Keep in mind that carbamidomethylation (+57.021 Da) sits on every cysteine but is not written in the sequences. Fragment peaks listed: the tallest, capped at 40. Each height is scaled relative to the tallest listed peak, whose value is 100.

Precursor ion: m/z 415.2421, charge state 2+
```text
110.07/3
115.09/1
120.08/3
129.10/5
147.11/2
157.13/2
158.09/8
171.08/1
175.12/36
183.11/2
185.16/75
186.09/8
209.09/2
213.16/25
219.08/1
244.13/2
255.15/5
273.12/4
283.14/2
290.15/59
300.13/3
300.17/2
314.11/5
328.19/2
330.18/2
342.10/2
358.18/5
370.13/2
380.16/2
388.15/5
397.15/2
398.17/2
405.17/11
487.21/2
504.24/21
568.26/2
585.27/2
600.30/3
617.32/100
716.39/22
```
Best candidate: IVLVDDR - 99%
Chemical formula: C36H64N10O12; Monoisotopic mass: 828.4705 Da; Mass error: -1.0 ppm; Share of listed intensity explained: 84%; Backbone bonds with an ion: 6 of 6; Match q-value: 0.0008
Matched peaks: 158.09 y1-NH3; 175.12 y1; 185.16 a2; 213.16 b2; 273.12 y2-NH3; 290.15 y2; 388.15 y3-NH3; 405.17 y3; 487.21 y4-NH3; 504.24 y4; 600.30 y5-NH3; 617.32 y5; 716.39 y6

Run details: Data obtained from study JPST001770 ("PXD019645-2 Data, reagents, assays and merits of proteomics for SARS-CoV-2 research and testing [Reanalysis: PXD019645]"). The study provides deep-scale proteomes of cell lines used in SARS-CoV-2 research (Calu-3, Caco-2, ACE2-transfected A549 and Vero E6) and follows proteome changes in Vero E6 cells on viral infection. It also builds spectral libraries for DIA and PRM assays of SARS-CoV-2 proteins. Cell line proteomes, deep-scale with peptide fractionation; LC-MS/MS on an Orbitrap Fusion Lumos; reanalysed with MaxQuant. Cleaved with trypsin. The instrument in this experiment was Orbitrap Fusion Lumos.